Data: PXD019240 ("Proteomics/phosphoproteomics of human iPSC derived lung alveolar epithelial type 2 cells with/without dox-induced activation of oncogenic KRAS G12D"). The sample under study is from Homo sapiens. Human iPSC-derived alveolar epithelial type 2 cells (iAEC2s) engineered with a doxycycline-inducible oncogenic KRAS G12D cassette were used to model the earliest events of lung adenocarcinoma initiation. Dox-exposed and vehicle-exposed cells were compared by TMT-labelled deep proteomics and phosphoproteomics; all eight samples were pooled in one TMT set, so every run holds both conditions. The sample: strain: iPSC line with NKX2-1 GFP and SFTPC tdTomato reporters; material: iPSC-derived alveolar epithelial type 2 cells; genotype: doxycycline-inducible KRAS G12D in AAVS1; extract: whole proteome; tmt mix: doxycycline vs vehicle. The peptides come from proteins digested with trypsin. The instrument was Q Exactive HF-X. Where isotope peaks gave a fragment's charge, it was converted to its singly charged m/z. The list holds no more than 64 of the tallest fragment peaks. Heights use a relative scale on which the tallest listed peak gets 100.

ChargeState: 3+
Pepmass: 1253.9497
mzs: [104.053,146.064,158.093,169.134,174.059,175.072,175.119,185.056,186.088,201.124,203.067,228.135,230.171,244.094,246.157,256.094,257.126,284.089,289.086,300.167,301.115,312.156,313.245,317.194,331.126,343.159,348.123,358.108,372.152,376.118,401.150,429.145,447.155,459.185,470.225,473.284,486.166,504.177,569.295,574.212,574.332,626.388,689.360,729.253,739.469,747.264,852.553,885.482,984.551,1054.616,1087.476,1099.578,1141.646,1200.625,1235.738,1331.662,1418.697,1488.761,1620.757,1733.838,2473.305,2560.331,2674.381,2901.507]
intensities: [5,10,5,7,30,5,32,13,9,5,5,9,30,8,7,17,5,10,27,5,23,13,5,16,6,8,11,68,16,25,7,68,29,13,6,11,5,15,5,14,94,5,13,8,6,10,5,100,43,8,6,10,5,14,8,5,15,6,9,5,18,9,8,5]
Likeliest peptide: [+42.0106]-MDSAGQDINLNSPNK[+229.1629]GLLSDSMTDVPVDTGVAAR - 99%
PTMs: acetylation on the N-terminus and a TMT 6/10/11-plex tag on K15
Chemical formula: C153[13C]4H260N43[15N]O58S2
Monoisotopic mass: 3758.8294 Da
Error: -0.6 ppm
Bond coverage: 21 of 33
Protein match: Tumor protein D54 (TPD52L2, O43399)
Protein positions: 1-34
Observed mass: 3758.827 Da
Order not fixed by the main ion series: Q6-D7, I8-L10, N11-L17, S19-D20, P26-V27, G30-V31
Annotated peaks:
104.053,Imm-M
146.064,a1
158.093,y1-NH3
174.059,b1
175.072,int. DS-CO
175.119,y1
185.056,int. DS-H2O
186.088,int. GQ
201.124,int. LS
203.067,int. DS
228.135,int. IN
230.171,cleaved tag
244.094,int. QD
246.157,y2
257.126,int. AGQ
289.086,b2
300.167,y3-NH3
301.115,int. GQD
312.156,int. DVP
317.194,y3
331.126,int. DSAG
348.123,a3
358.108,b3-H2O
372.152,int. AGQD
376.118,b3
429.145,b4-H2O
447.155,b4
470.225,int. PVDTG
473.284,y5
486.166,b5-H2O
504.177,b5
569.295,int. PVDTGV
574.332,y6
626.388,int. PNK[+229.1629]G
689.360,y7
729.253,b7-H2O
739.469,int. PNK[+229.1629]GL
747.264,b7
852.553,int. PNK[+229.1629]GLL
885.482,y9
984.551,y10
1087.476,b10
1099.578,y11
1200.625,y12
1331.662,y13
1418.697,y14
1620.757,y16
1733.838,y17